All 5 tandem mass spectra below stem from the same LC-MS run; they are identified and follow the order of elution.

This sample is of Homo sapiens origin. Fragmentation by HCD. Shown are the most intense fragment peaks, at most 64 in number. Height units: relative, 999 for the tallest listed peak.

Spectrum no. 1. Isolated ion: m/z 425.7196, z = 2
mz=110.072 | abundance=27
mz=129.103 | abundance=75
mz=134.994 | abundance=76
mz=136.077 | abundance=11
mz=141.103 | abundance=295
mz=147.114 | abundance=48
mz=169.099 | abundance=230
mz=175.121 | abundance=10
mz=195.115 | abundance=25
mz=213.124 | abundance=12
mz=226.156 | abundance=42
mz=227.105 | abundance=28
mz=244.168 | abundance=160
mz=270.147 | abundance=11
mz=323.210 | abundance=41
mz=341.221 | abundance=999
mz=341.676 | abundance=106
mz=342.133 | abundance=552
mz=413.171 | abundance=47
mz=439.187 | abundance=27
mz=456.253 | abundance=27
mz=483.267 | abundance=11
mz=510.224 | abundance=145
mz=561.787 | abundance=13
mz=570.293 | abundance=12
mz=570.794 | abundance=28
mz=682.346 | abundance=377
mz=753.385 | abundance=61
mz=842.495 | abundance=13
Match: PAPEDPPK
Confidence in the match: good, 90%
Formula: C38H59N9O13; Residues whose order the peaks leave open: P3-E4
Peak identities:
y1-18	129.103
a2	141.103
y1	147.114
b2	169.099
internal-PP	195.115
y2-18	226.156
internal-PE	227.105
y2	244.168
y3-18	323.210
y3	341.221
y6^2	341.676
internal-PED	342.133
internal-APED	413.171
internal-PEDP	439.187
y4	456.253
b5	510.224
y6	682.346
y7	753.385

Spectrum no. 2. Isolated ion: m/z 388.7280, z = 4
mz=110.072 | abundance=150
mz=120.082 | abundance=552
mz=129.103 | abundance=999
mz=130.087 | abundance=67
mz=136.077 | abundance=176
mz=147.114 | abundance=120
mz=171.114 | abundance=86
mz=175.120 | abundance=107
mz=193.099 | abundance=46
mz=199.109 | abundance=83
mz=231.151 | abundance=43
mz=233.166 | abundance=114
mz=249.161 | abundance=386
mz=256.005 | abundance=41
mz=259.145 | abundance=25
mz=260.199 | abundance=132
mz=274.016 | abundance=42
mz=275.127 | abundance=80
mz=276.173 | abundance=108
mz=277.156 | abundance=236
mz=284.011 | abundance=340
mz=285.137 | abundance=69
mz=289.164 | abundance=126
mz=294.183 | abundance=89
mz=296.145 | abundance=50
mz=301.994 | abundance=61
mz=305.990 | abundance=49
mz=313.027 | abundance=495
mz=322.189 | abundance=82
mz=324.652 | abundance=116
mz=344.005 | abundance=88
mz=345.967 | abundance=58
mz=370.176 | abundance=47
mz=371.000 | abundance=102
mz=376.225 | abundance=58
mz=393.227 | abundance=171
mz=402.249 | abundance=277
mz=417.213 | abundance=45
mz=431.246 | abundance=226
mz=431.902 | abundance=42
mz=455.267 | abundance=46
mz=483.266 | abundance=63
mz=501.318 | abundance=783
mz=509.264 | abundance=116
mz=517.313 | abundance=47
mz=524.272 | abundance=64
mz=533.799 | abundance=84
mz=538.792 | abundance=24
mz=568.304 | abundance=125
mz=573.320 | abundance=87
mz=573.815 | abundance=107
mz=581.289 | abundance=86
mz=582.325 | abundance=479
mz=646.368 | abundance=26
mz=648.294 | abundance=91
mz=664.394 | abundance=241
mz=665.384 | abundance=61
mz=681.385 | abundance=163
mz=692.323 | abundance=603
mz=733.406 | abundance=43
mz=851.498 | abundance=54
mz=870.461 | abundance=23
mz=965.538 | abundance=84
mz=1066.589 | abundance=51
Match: IFKPTNGIIHHFK
Confidence in the match: firm, 99%
Formula: C75H114N20O16; Residues whose order the peaks leave open: I1-F2, G7-I8
Peak identities:
imm H	110.072
imm F	120.082
y1-18	129.103
y1-17	130.087
y1	147.114
a2	233.166
y2-18	276.173
y2-17	277.156
y2	294.183
internal-PTNG	370.176
y3	431.246
y9^2	533.799
y4	568.304
y10-18^2	573.320
y10-17^2	573.815
y10^2	582.325
y11^2	646.368
y5	681.385
y7	851.498
y8	965.538
y9	1066.589

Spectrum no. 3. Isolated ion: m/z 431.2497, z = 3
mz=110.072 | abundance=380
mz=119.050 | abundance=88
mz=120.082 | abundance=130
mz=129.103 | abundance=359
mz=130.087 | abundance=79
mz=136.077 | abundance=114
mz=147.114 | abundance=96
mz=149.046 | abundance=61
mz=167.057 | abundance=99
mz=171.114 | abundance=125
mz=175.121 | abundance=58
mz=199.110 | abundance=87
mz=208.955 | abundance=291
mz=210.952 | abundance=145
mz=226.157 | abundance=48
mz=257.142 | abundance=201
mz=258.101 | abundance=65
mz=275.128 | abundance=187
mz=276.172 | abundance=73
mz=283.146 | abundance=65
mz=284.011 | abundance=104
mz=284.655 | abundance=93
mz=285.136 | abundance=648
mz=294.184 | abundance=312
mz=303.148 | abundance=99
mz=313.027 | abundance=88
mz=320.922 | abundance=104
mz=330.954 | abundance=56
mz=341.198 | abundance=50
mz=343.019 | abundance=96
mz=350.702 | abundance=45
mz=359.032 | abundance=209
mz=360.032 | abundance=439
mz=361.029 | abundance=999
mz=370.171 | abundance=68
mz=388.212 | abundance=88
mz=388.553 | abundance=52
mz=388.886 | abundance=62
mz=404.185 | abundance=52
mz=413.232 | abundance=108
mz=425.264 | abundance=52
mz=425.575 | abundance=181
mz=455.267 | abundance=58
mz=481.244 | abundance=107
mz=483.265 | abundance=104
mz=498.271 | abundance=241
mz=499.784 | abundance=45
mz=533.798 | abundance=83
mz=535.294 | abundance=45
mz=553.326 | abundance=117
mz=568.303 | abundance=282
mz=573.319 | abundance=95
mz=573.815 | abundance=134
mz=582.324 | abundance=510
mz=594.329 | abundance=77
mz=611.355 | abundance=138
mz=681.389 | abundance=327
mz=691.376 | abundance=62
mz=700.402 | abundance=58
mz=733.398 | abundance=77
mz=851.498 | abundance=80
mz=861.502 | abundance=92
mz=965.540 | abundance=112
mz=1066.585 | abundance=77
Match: KPTNGIIHHFK
Confidence in the match: firm, 99%
Formula: C60H94N18O14; Residues whose order the peaks leave open: none
Peak identities:
imm H	110.072
imm F	120.082
y1-18	129.103
y1-17	130.087
y1	147.114
internal-GI	171.114
internal-PT	199.110
b2	226.157
internal-HF-28	257.142
internal-HH	275.128
y2-18	276.172
y4^2	284.655
internal-HF	285.136
y2	294.184
y5^2	341.198
internal-IHH	388.212
y10^3	388.553
y10^3+i	388.886
y3-18	413.232
prec-17^3	425.575
b5-17	481.244
b5	498.271
b9^2	499.784
y9^2	533.798
y4	568.303
b10^2	573.319
y10-17^2	573.815
y10^2	582.324
b6-17	594.329
b6	611.355
y5	681.389
y7	851.498
b8	861.502
y8	965.540
y9	1066.585

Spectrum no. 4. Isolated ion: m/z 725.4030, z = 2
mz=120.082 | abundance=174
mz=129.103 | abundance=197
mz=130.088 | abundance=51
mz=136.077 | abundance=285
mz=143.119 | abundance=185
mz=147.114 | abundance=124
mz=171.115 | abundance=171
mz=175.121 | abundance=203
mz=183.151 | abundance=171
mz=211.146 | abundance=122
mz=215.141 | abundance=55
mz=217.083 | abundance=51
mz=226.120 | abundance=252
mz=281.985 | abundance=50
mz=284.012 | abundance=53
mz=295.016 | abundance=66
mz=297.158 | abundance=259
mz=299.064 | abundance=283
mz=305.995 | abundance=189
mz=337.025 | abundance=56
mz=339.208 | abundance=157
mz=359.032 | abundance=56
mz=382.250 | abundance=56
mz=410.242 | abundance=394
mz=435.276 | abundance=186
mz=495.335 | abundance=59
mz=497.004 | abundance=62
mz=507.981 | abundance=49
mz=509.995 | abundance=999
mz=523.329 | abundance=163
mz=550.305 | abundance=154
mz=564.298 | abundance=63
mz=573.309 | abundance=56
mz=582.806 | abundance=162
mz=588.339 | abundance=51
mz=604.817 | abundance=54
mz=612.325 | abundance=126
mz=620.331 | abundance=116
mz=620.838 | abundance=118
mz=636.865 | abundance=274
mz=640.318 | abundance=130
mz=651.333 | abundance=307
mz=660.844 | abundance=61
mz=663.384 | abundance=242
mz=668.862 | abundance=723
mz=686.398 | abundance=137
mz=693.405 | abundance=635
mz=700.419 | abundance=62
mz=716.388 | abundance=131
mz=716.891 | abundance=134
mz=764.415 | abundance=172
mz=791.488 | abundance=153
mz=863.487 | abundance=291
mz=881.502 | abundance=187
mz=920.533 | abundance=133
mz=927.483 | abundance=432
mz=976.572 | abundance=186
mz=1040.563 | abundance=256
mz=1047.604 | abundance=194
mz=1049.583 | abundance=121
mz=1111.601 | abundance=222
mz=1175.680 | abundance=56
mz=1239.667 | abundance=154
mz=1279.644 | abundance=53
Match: LPQALYLSNM[Oxidation]RK
Confidence in the match: firm, 99%
Formula: C64H108N18O18S; Residues whose order the peaks leave open: N9-R11
Peak identities:
y1-18	129.103
y1-17	130.088
imm Y	136.077
y1	147.114
a2	183.151
b2	211.146
internal-PQA	297.158
b3	339.208
a4	382.250
b4	410.242
a5	495.335
b5	523.329
y4	564.298
internal-PQALY	573.309
y10-64^2	588.339
y10^2	620.331
y10^2+i	620.838
y11-64^2	636.865
y5	651.333
y11^2	668.862
b6	686.398
prec-64^2	693.405
y6-64	700.419
prec-17^2	716.891
y6	764.415
y7-64	863.487
y7	927.483
y8-64	976.572
y8	1040.563
y9-64	1047.604
y9	1111.601
y10	1239.667

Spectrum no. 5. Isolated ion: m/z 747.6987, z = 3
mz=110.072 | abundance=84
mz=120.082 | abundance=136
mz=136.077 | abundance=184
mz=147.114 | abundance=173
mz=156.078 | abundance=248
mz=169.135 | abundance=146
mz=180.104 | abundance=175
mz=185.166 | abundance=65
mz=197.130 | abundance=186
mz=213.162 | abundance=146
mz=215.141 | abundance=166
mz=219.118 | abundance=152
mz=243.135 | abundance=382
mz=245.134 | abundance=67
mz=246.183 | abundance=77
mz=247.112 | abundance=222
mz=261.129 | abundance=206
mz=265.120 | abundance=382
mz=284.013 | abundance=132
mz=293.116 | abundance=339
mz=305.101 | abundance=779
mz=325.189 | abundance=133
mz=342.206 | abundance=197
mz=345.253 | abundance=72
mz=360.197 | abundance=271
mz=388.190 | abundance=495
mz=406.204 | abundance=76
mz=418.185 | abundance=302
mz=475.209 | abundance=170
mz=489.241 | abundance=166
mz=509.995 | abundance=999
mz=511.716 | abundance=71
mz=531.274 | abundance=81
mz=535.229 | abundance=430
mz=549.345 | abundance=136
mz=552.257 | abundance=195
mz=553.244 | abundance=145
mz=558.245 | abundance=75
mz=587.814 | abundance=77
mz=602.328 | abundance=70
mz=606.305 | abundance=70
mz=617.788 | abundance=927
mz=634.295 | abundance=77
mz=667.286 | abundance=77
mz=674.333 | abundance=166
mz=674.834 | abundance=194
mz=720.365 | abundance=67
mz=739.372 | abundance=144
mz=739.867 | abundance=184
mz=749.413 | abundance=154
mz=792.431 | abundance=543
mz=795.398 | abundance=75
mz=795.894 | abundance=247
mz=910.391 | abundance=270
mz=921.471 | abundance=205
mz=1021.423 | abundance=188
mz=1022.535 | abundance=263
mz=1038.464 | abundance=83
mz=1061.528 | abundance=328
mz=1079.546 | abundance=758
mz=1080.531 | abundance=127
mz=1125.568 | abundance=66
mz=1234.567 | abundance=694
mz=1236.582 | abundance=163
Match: EYLM[Oxidation]VIEIPVQGWDHGTTH
Confidence in the match: firm, 99%
Formula: C101H149N25O31S; Residues whose order the peaks leave open: E1-Y2, I6-E7, P9-Q11, G12-W13, H15-T18
Peak identities:
imm H	110.072
imm Y	136.077
y1	156.078
a2	265.120
b2	293.116
internal-PVQ	325.189
internal-VIE	342.206
internal-LM[Oxidation]V	360.197
b3-18	388.190
b3	406.204
y7-18^2	418.185
b4-64	489.241
b4-18	535.229
y5	552.257
b4	553.244
y11^2	617.788
b5-18	634.295
y6	667.286
y12^2	674.333
y12^2+i	674.834
y14^2	795.398
y8	910.391
y9-17	1021.423
y11	1234.567